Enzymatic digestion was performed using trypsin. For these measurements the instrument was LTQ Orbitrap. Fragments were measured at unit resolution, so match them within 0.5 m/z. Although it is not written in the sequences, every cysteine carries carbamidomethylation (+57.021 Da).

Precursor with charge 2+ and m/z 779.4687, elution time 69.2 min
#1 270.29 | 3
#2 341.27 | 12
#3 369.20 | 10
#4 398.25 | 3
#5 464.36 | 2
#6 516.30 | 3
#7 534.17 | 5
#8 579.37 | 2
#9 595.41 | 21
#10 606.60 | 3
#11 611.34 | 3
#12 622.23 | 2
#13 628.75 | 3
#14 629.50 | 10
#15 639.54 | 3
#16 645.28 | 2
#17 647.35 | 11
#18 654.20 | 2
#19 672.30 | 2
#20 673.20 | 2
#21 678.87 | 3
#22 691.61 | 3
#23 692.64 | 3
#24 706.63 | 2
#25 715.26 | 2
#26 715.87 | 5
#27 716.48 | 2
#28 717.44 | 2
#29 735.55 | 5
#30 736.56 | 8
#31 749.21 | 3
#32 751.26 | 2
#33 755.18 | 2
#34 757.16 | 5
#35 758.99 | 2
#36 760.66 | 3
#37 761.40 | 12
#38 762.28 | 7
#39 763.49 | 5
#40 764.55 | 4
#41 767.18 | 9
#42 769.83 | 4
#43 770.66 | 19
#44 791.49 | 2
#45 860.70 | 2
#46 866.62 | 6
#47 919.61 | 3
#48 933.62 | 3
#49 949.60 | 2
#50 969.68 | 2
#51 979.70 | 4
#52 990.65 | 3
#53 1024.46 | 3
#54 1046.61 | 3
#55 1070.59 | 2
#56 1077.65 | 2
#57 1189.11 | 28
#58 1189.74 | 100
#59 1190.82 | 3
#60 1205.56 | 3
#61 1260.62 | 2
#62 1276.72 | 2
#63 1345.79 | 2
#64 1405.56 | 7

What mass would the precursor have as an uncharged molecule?
With 1.00728 as the proton mass, (m/z − 1.00728) × 2 = 1556.923 Da.

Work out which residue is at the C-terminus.
It is lysine (K).

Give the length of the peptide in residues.
Residue count: 15.

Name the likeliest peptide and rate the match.
1. VLGVPIIVQASQAEK[Label:13C(6)] (confidence 99%)

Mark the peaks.
y11 = 1189.74, y11^2 = 595.41, parent-18^2 = 770.66, a4 = 341.27, b4 = 369.20, y7 = 767.18, y8 = 866.62, y9 = 979.70, b10 = 990.65, b7 = 692.64, b12 = 1205.56, b3 = 270.29, y11 isotope = 1190.82, b9 = 919.61, y6 = 639.54, b11 = 1077.65, y13 = 1345.79

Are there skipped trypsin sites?
Missed cleavages: none.

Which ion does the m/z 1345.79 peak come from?
m/z 1345.79 is identified as y13, representing the last 13 residues (GVPIIVQASQAEK), charge 1+.

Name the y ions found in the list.
y6, y7, y8, y9, y11 and y13.

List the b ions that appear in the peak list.
b3, b4, b7, b9, b10, b11 and b12.